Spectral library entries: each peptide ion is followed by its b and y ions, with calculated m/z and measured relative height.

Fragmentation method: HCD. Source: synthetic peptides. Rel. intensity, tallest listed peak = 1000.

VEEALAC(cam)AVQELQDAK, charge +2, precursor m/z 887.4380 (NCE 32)
147.113=90 <y1>,
218.150=170 <y2>,
229.118=750 <b2>,
333.177=210 <y3>,
358.161=470 <b3>,
429.198=440 <b4>,
461.235=300 <y4>,
542.282=130 <b5>,
574.320=340 <y5>,
581.282=20 <y10^2>,
613.319=90 <b6>,
703.362=300 <y6>,
773.350=50 <b7>,
831.421=350 <y7>,
844.387=60 <b8>,
930.489=380 <y8>,
943.455=30 <b9>,
1001.526=460 <y9>,
1161.557=800 <y10>,
1232.594=1000 <y11>,
1345.678=260 <y12>,
1416.715=100 <y13>,
1545.758=50 <y14>

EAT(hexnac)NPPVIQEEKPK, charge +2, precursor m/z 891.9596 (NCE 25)
201.087=30 <b2>,
244.166=220 <y2>,
372.261=30 <y3>,
582.835=960 <y10^2>,
630.346=50 <y5>,
639.856=340 <y11^2>,
758.404=110 <y6>,
871.488=120 <y7>,
1067.609=290 <y9>,
1164.662=1000 <y10>,
1278.705=110 <y11>

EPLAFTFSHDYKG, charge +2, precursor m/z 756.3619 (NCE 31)
204.134=414 <y2>,
227.103=207 <b2>,
340.187=103 <b3>,
367.198=460 <y3>,
411.224=218 <b4>,
477.719=34 <y8^2>,
482.225=230 <y4>,
551.254=138 <y9^2>,
558.292=46 <b5>,
586.772=138 <y10^2>,
619.283=287 <y5>,
643.314=126 <y11^2>,
659.340=46 <b6>,
691.841=207 <y12^2>,
706.315=402 <y6>,
853.384=448 <y7>,
954.432=1000 <y8>,
1101.500=828 <y9>,
1145.526=80 <b10>,
1172.537=483 <y10>,
1285.621=230 <y11>

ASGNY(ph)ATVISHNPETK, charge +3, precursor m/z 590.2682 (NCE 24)
147.113=22 <y1>,
159.076=200 <b2>,
248.160=144 <y2>,
330.141=22 <b4>,
363.182=22 <y6^2>,
406.698=78 <y7^2>,
463.241=89 <y8^2>,
474.256=56 <y4>,
512.775=33 <y9^2>,
563.299=56 <y10^2>,
573.170=33 <b5>,
588.299=56 <y5>,
598.817=133 <y11^2>,
648.274=33 <b12^2>,
720.332=178 <y12^2>,
725.358=67 <y6>,
745.255=22 <b7>,
761.322=89 <b14^2>,
777.353=200 <y13^2>,
805.864=1000 <y14^2>,
812.390=133 <y7>,
844.324=56 <b8>,
849.380=178 <y15^2>,
925.474=44 <y8>

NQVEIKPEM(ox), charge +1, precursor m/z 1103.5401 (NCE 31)
243.109=620 <b2>,
342.177=430 <b3>,
392.149=280 <y3>,
471.220=1000 <b4>,
520.244=340 <y4>,
584.304=270 <b5>,
633.328=140 <y5>

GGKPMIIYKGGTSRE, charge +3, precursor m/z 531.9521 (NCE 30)
148.060=30 <y1>,
243.145=50 <b3>,
367.693=90 <y7^2>,
449.225=60 <y8^2>,
471.238=20 <b5>,
492.241=10 <y4>,
505.767=30 <y9^2>,
549.263=70 <y5>,
562.309=70 <y10^2>,
584.323=110 <b6>,
606.284=520 <y6>,
627.829=60 <y11^2>,
676.356=1000 <y12^2>,
697.407=110 <b7>,
734.379=140 <y7>,
860.470=80 <b8>,
897.442=120 <y8>,
1010.527=50 <y9>,
1123.611=20 <y10>

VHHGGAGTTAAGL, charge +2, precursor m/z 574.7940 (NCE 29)
132.102=200 <y1>,
189.123=490 <y2>,
237.135=70 <b2>,
260.160=250 <y3>,
331.198=60 <y4>,
359.175=30 <b8^2>,
374.194=70 <b3>,
409.699=360 <b9^2>,
431.215=210 <b4>,
432.245=30 <y5>,
445.217=1000 <b10^2>,
480.736=780 <b11^2>,
488.236=20 <b5>,
509.247=510 <b12^2>,
559.274=60 <b6>,
616.295=30 <b7>,
717.343=60 <b8>,
818.390=90 <b9>,
889.427=330 <b10>,
912.453=30 <y11>,
960.465=290 <b11>,
1017.486=160 <b12>

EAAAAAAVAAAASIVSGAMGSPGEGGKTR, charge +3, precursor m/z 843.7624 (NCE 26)
175.119=85 <y1>,
201.087=160 <b2>,
272.124=394 <b3>,
276.167=32 <y2>,
343.161=287 <b4>,
414.198=287 <b5>,
473.241=43 <y10^2>,
485.235=287 <b6>,
518.305=85 <y5>,
556.273=287 <b7>,
646.307=53 <y14^2>,
655.341=223 <b8>,
695.841=74 <y15^2>,
726.378=117 <b9>,
752.383=32 <y16^2>,
795.899=106 <y17^2>,
797.415=43 <b10>,
801.421=223 <y8>,
831.417=255 <y18^2>,
866.936=340 <y19^2>,
868.452=64 <b11>,
888.453=64 <y9>,
902.455=500 <y20^2>,
937.973=925 <y21^2>,
939.489=181 <b12>,
945.475=266 <y10>,
987.507=830 <y22^2>,
1023.026=1000 <y23^2>,
1058.544=873 <y24^2>,
1076.515=96 <y11>,
1094.063=606 <y25^2>,
1129.582=277 <y26^2>,
1147.552=74 <y12>,
1165.100=181 <y27^2>,
1200.619=43 <y28^2>,
1204.574=202 <y13>,
1291.606=223 <y14>,
1390.674=213 <y15>,
1503.758=43 <y16>

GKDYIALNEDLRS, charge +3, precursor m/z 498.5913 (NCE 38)
106.050=30 <y1>,
186.124=100 <b2>,
262.151=120 <y2>,
301.151=160 <b3>,
375.235=1000 <y3>,
464.214=150 <b4>,
490.262=280 <y4>,
577.298=100 <b5>,
619.305=220 <y5>,
648.335=180 <b6>,
733.348=380 <y6>,
761.419=20 <b7>,
846.432=50 <y7>,
917.469=20 <y8>

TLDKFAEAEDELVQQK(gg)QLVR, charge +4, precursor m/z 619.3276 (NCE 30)
175.119=570 <y1>,
215.139=590 <b2>,
274.187=360 <y2>,
330.166=90 <b3>,
379.238=160 <y5^2>,
387.271=400 <y3>,
403.208=110 <b7^2>,
438.727=100 <b8^2>,
443.267=110 <y6^2>,
458.261=40 <b4>,
503.248=60 <b9^2>,
507.296=240 <y7^2>,
515.330=580 <y4>,
556.830=560 <y8^2>,
560.761=130 <b10^2>,
613.372=340 <y9^2>,
625.283=140 <b11^2>,
676.366=290 <b6>,
677.894=110 <y10^2>,
734.374=90 <b18^3>,
735.407=350 <y11^2>,
754.057=240 <y18^3>,
757.468=540 <y5>,
791.752=60 <y19^3>,
799.928=150 <y12^2>,
805.409=440 <b7>,
835.447=200 <y13^2>,
859.418=50 <b15^2>,
876.446=340 <b8>,
885.526=920 <y6>,
899.968=80 <y14^2>,
935.487=70 <y15^2>,
1005.489=100 <b9>,
1009.021=70 <y16^2>,
1013.585=1000 <y7>,
1112.653=260 <y8>,
1120.516=130 <b10>,
1225.738=60 <y9>,
1249.558=120 <b11>

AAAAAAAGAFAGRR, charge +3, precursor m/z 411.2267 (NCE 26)
143.081=280 <b2>,
175.119=50 <y1>,
214.119=170 <b3>,
285.156=70 <b4>,
356.193=20 <b5>,
367.706=50 <y7^2>,
403.225=120 <y8^2>,
438.744=260 <y9^2>,
474.262=540 <y10^2>,
509.781=560 <y11^2>,
545.299=1000 <y12^2>,
580.818=150 <y13^2>,
734.406=10 <y7>

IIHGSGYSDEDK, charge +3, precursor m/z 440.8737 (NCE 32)
147.113=400 <y1>,
262.140=633 <y2>,
297.124=50 <y5^2>,
364.234=267 <b3>,
391.182=300 <y3>,
421.256=50 <b4>,
506.209=500 <y4>,
508.288=67 <b5>,
547.723=167 <y10^2>,
565.309=433 <b6>,
593.241=1000 <y5>,
728.373=100 <b7>,
756.305=50 <y6>,
813.326=33 <y7>,
957.380=83 <y9>